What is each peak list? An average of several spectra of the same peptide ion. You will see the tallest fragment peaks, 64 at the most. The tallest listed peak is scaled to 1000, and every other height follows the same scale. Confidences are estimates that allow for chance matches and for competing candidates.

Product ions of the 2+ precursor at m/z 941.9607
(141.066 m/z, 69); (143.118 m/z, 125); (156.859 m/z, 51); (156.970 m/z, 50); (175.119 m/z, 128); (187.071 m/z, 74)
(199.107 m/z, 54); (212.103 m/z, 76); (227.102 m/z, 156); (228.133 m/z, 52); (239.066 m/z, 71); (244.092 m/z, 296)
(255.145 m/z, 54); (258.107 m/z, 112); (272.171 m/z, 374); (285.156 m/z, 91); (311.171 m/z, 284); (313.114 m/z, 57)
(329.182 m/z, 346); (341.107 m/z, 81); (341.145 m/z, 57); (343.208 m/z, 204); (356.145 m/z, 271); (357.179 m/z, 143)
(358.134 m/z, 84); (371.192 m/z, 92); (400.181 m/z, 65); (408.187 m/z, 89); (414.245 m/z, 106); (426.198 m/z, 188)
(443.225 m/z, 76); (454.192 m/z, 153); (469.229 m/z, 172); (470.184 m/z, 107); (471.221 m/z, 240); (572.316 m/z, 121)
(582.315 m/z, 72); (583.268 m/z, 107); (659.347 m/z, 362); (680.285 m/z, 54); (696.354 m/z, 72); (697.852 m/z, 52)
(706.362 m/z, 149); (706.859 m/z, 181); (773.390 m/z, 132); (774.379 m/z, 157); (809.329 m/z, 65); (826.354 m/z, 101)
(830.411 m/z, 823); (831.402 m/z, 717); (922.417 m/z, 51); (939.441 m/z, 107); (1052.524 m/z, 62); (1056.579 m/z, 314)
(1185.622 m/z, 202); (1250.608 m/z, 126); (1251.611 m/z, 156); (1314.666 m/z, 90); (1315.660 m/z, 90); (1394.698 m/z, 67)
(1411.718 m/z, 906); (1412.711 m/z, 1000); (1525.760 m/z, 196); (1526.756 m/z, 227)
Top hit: ADGIN(deam)PEELLGNSSAAAPR (favoured); else ADGINPEELLGN(deam)SSAAAPR (outside chance)
From protein: DNA-binding protein StpA (stpA, P0ACG1) | Protein's organism: Escherichia coli
Ions assigned, taking the likeliest candidate: [(175.119, "y1"), (187.071, "b2"), (199.107, "int. PE-CO"), (227.102, "int. PE"), (244.092, "b3"), (255.145, "y2-NH3"), (272.171, "y2"), (285.156, "int. LGN"), (311.171, "int. AAAP"), (329.182, "a4"), (343.208, "y3"), (356.145, "int. PEE"), (357.179, "b4"), (414.245, "y4"), (454.192, "b5-H2O"), (469.229, "int. PEEL"), (572.316, "y6"), (582.315, "int. PEELL"), (659.347, "y7"), (680.285, "b7-H2O"), (697.852, "y14-NH3^2+"), (706.362, "y14^2+"), (706.859, "y14^2+ iso1"), (773.390, "y8"), (809.329, "b8-H2O"), (830.411, "y9"), (831.402, "y9 iso1"), (922.417, "b9-H2O"), (1056.579, "y11"), (1185.622, "y12"), (1314.666, "y13"), (1315.660, "y13 iso1"), (1394.698, "y14-NH3"), (1411.718, "y14"), (1412.711, "y14 iso1"), (1526.756, "y15")]

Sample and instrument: Source organism: Escherichia coli. Which fragmentation method? HCD.